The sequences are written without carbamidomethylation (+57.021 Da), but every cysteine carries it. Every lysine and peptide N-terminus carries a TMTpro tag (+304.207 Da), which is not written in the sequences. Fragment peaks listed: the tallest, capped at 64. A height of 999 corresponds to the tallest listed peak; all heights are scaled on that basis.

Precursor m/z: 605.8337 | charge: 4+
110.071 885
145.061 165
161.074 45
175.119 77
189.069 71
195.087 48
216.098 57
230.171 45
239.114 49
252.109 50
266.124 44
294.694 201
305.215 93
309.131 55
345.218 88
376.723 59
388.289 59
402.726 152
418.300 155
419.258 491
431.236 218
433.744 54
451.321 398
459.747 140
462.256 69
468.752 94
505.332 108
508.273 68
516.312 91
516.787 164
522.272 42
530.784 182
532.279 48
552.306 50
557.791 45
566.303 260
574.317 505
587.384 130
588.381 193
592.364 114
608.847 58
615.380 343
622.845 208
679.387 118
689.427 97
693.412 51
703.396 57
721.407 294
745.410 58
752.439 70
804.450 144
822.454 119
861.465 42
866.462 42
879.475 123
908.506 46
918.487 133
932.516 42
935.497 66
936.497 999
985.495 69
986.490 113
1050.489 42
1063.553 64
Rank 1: NPVHNGHALLMQDTHK (confidence 0.99)
Mods: only the fixed ones | Monoisotopic mass: 2419.3040 Da | Mass error: +0.7 ppm | Matched intensity: 52% | Bonds covered: 15 of 15 | Source protein: Bifunctional 3'-phosphoadenosine 5'-phosphosulfate synthase 1 (PAPSS1, O43252) | Neutral mass: 2419.306 Da
Matched peaks: 110.071 imm H, 195.087 GH internal, 239.114 TH internal, 252.109 HN internal, 266.124 GHA internal, 294.694 y_2²⁺, 305.215 cleaved tag, 309.131 HNG internal, 345.218 y_3²⁺, 376.723 b_4²⁺, 402.726 y_4²⁺, 419.258 b_1, 433.744 b_5²⁺, 451.321 y_1, 462.256 b_6²⁺, 516.312 b_2, 522.272 b_7-NH3²⁺, 530.784 b_7²⁺, 532.279 y_6²⁺, 557.791 b_8-NH3²⁺, 566.303 b_8²⁺, 587.384 a_3, 588.381 y_2, 615.380 b_3, 622.845 b_9²⁺, 679.387 b_10²⁺, 689.427 y_3, 752.439 b_4, 804.450 y_4, 932.516 y_5, 1063.553 y_6

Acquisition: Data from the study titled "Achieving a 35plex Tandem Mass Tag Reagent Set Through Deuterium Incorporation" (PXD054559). Sample: Homo sapiens. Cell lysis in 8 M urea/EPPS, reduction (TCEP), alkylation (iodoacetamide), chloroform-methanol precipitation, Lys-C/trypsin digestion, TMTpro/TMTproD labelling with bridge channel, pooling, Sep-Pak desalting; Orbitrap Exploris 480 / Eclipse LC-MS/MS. Experimental condition: material: cells. Digestion: trypsin. Precursors were fragmented using HCD.